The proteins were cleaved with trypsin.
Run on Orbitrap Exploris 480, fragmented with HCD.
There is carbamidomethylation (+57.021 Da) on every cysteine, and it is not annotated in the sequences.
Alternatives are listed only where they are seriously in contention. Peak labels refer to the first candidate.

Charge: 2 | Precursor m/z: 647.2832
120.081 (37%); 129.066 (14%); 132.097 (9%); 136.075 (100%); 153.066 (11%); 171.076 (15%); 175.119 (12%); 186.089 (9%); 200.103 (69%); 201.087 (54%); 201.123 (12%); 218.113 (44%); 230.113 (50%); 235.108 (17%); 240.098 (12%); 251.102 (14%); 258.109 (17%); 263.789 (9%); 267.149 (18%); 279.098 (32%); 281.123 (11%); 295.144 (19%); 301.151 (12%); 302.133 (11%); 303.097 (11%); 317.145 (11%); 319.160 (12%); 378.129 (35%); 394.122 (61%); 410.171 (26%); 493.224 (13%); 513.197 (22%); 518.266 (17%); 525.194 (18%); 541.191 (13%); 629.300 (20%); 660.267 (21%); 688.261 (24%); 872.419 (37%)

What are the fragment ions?
218.113 y2+, 319.160 y3+, 493.224 y5+, 279.098 b2+, 394.122 b3+, 541.191 b4+, 688.261 b5+, 200.103 y2-H2O+, 201.087 y2-NH3+, 301.151 y3-H2O+, 302.133 y3-NH3+, 251.102 a2+, 513.197 a4+, 660.267 a5+, 201.123 LS internal, 230.113 TQ internal, 267.149 FF-CO internal, 295.144 FF internal, 317.145 STQ internal, 378.129 DDF internal, 410.171 DFF internal, 525.194 DDFF internal, 120.081 imm(F), 136.075 imm(Y)

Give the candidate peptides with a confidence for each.
YDDFFLSSTQA
ID confidence: confident, 99%

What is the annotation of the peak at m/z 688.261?
m/z 688.261 is labelled b5+, which refers to the first 5 residues (YDDFF), charge 1+.

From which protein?
Beta-conglycinin beta subunit 1 (CG-4, P25974, Glycine max), residues 158 to 168; number of other genes with the same peptide: 5.

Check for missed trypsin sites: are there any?
None present.